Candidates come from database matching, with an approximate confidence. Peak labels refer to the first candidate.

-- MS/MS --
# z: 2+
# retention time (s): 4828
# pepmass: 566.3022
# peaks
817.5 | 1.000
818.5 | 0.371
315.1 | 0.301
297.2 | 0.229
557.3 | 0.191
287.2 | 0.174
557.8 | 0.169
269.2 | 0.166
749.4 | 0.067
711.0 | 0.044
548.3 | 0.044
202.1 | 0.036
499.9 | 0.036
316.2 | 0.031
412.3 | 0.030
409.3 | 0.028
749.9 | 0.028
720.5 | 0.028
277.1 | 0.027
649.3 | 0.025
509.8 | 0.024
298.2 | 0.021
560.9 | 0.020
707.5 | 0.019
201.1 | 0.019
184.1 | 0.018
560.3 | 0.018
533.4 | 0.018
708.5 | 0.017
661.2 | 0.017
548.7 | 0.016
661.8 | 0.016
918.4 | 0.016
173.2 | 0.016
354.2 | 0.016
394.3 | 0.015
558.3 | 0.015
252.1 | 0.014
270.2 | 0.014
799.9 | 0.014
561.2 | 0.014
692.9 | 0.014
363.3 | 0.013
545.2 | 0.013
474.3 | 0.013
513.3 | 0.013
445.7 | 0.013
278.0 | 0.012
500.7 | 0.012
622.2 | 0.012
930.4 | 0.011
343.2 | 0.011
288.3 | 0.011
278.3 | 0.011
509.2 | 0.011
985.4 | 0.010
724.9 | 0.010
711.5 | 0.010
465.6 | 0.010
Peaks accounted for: 202.1 [b3], 287.2 [a4], 297.2 [b4-H2O], 315.1 [b4], 409.3 [y7 2+], 412.3 [b5], 557.3 [prec-H2O 2+], 720.5 [y6], 817.5 [y7], 818.5 [y7 isotope]
Peptide matches:
  GGSLPPLFTDK | 99%
Mods: none
Elemental formula: C52H82N12O16
Intensity explained: 66%
From protein: Choline/carnitine acyltransferase domain-containing protein (AB1Y20_020186, A0AB34JXE7)
Residues: 514-524
Neutral mass: 1130.590 Da

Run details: Sample: Prymnesium parvum. The sample: strain: 12B1; material: lyophilized cell pellet; extract: tryptic peptides (urea/SDS lysate). The proteins underwent trypsin digestion. Recorded with CID fragmentation (instrument: Orbitrap Fusion). MS2 resolution: low (0.5 m/z tolerance).